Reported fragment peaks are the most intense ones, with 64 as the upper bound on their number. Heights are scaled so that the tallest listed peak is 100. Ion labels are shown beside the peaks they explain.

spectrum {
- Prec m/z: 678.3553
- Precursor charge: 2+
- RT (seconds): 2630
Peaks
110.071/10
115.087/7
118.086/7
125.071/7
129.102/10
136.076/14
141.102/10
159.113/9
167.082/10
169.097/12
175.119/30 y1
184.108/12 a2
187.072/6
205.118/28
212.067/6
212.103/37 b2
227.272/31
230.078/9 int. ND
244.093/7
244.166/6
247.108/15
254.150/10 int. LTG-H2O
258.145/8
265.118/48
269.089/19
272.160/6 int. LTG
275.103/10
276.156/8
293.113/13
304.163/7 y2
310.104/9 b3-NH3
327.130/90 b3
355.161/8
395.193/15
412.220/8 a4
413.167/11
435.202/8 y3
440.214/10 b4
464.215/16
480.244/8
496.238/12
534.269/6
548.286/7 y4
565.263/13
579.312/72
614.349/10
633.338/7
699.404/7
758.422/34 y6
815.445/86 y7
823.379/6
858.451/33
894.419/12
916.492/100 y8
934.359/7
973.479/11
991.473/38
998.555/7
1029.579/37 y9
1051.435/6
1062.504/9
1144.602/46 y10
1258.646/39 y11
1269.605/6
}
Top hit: PNDLTGPLLMER, very strong
Mods: none
Precursor error: +3.4 ppm
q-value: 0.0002
Measured neutral mass: 1354.696 Da
Residues the ladder does not order: P7-L8

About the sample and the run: Protein cleavage by trypsin. Spectra were acquired by HCD fragmentation.